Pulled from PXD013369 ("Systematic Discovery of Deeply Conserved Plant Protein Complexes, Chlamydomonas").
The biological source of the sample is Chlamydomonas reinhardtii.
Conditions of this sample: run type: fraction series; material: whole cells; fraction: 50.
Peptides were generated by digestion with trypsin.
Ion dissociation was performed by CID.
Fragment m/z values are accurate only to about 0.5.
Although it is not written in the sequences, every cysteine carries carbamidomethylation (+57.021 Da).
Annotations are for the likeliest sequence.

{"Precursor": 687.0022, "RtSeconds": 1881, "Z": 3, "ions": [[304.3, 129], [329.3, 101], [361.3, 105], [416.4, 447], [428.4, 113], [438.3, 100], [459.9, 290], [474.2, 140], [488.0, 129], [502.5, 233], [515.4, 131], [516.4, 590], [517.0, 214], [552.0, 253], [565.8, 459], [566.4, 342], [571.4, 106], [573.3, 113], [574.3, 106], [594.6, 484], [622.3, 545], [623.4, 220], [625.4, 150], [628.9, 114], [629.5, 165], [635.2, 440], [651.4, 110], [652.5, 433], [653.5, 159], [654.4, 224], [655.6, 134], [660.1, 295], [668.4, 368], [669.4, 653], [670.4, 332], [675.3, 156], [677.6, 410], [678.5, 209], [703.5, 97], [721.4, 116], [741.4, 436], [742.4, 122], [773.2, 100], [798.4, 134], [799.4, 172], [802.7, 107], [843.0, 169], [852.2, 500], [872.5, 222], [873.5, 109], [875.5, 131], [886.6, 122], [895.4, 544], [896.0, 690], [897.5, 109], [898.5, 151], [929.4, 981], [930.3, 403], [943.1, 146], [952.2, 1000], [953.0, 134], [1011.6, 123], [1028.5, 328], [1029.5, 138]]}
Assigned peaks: a4+ = 329.3, y3+ = 438.3, b9++ = 459.9, b10++ = 516.4, b11++ = 565.8, y10++ = 571.4, b12++ = 594.6, b7+ = 652.5, b7+ iso1 = 653.5, y5+ = 654.4, b13++ = 660.1, b14++ = 703.5, y6+ = 741.4, y6+ iso1 = 742.4, y13++ = 773.2, y15++ = 852.2, y7+ = 872.5, y7+ iso1 = 873.5, b17++ = 875.5, y16++ = 895.4, y8+ = 929.4, y8+ iso1 = 930.3, y17++ = 952.2, y9+ = 1028.5, y9+ iso1 = 1029.5
Best candidate: GVLSGTHHELVGMSSEQYK
Confidence in the match: 99%
Chemical formula: C88H139N25O30S | Calculated monoisotopic mass: 2057.9840 Da | Share of listed intensity explained: 49% | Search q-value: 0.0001 | From protein: NUA/TPR/MLP1-2-like domain-containing protein (CHLRE_11g468356v5, A0A2K3D847) | Location: 1241-1259 | Organism: Chlamydomonas reinhardtii | Measured neutral mass: 2057.985 Da | Order taken from the database: G1-V2, G5-T6, H8-E9, S15-E16, Y18-K19